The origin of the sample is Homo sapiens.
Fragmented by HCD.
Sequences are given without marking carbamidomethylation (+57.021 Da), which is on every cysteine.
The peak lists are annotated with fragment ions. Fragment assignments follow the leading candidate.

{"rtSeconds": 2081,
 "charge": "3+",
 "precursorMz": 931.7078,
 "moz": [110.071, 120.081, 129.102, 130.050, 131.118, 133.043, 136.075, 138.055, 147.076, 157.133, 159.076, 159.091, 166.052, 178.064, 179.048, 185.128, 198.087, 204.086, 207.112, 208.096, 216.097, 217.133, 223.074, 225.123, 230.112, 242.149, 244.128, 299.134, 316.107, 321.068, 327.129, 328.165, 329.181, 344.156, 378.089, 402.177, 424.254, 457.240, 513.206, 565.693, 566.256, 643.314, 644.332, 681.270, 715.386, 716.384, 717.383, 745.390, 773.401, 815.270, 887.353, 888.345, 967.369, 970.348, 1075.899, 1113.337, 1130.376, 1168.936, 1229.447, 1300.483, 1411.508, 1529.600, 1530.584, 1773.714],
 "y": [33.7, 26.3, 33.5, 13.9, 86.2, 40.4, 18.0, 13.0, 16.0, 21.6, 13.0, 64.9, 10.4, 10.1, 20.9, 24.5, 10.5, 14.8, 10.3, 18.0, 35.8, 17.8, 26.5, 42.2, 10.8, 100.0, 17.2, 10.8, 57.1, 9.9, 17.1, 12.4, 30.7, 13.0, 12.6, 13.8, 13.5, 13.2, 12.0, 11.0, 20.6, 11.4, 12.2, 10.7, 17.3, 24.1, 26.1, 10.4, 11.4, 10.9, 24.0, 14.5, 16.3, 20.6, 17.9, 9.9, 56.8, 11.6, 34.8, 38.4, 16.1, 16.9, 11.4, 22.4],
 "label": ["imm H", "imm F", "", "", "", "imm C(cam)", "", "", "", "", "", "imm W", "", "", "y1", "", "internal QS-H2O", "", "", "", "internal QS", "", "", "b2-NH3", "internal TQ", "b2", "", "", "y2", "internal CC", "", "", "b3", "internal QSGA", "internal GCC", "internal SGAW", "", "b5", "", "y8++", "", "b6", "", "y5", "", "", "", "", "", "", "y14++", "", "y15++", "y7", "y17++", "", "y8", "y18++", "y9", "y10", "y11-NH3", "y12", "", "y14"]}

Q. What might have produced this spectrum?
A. LQSGAWGCCPFTQAVCCEDHIHC
Estimated probability: 99%
Could also be: none in contention

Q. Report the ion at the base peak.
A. m/z 242.149: b2, the first 2 residues (LQ), charge 1+.

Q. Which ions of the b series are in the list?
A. b2, b3, b5 and b6.

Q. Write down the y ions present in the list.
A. y1, y2, y5, y7, y8, y9, y10, y12, y14, y15, y17 and y18.

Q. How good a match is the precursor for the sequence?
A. Using the theoretical m/z of 931.7080, one obtains an error of -0.2 ppm.